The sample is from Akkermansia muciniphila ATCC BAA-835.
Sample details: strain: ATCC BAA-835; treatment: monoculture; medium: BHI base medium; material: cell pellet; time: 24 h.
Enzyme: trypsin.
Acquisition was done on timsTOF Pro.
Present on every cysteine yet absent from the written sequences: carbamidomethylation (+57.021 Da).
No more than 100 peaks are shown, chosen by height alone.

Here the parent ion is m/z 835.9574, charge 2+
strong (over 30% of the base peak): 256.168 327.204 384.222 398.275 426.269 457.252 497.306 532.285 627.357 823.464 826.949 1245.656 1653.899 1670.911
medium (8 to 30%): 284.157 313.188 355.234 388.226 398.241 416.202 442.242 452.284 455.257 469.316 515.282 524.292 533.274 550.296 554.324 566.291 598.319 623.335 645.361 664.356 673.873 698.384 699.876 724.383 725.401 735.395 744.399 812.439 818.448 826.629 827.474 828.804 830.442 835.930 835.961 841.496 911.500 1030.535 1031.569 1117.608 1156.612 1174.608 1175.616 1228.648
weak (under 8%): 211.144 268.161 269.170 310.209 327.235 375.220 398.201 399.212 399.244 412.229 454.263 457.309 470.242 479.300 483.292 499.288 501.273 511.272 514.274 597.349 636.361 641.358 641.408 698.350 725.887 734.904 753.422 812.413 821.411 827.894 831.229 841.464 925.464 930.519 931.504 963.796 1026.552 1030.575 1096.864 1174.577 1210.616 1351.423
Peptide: ALAAVAGSTVNALGTAQR
How sure: 99%
Chemical formula: C70H123N23O24
Precursor error: -6.5 ppm
Matched intensity: 62%
Bond coverage: 9 of 17
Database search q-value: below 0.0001
Species: Akkermansia muciniphila
Precursor neutral mass: 1669.900 Da
Labelled peaks:
| m/z | ion |
|---|---|
| 256.168 | b(3) |
| 313.188 | int. AAVA |
| 327.204 | b(4) |
| 355.234 | int. LAAV |
| 398.241 | int. VNAL |
| 398.275 | a(5) |
| 399.244 | int. VNAL 13C |
| 426.269 | b(5) |
| 457.252 | y(4)-H2O |
| 479.300 | b(6)-H2O |
| 497.306 | b(6) |
| 514.274 | y(5)-H2O |
| 532.285 | y(5) |
| 550.296 | y(11)-H2O²⁺ |
| 554.324 | b(7) |
| 623.335 | y(13)²⁺ |
| 627.357 | y(6)-H2O |
| 641.358 | b(8) |
| 645.361 | y(6) |
| 664.356 | y(14)-NH3²⁺ |
| 698.384 | y(7)-H2O |
| 699.876 | y(15)-NH3²⁺ |
| 724.383 | b(9)-H2O |
| 734.904 | y(16)-H2O²⁺ |
| 735.395 | y(16)-NH3²⁺ |
| 812.439 | y(8)-H2O |
| 823.464 | b(10)-H2O |
| 826.949 | parent-H2O²⁺ |
| 830.442 | y(8) |
| 835.961 | parent²⁺ |
| 841.464 | b(10) |
| 911.500 | y(9)-H2O |
| 1026.552 | b(12) |
| 1030.575 | y(10) |
| 1117.608 | y(11) |
| 1156.612 | y(12)-H2O |
| 1174.608 | y(12) |
| 1228.648 | y(13)-NH3 |
| 1245.656 | y(13) |
| 1670.911 | parent |